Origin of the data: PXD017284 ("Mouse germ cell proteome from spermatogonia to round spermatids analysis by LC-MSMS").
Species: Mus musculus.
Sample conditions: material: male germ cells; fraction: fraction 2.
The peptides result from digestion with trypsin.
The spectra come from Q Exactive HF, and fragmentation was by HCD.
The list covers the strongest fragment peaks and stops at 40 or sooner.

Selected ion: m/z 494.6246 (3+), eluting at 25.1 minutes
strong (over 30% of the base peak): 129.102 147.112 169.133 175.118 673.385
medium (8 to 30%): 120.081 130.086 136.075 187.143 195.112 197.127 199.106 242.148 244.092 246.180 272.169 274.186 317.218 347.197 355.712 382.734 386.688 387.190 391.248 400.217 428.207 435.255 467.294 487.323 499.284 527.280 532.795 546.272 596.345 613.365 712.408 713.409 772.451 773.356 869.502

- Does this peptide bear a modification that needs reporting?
  Modifications to report: none.

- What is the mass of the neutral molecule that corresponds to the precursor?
  Take the m/z, subtract 1.00728, multiply what remains by 3, and you get 1480.852 Da.

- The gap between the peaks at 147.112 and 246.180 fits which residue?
  With a residue mass of 99.068, valine (V) matches the gap of 99.068.

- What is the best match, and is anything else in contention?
  KKVEQPVGEGLAVK (almost certain, 99%)

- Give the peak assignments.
  129.102 b2++, 130.086 y1-NH3, 147.112 y1, 169.133 internal PV-CO, 197.127 internal PV, 242.148 internal GLA, 244.092 internal GEG, 246.180 y2, 317.218 y3, 347.197 b6-NH3++, 355.712 b6++, 435.255 y9++, 467.294 b4-H2O, 487.323 y5, 499.284 y10++, 596.345 b5-NH3, 613.365 b5, 673.385 y7, 772.451 y8, 869.502 y9

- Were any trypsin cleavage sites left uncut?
  2 missed: after K1 and K2.

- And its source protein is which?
  Lysine-rich nucleolar protein 1 (Knop1, Q9Z2Q2), residues 274 to 287.

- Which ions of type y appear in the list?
  y1, y2, y3, y5, y7, y8, y9 and y10.

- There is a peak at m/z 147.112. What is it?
  The ion observed at m/z 147.112 is y1. It represents the last residue (K), charge 1+.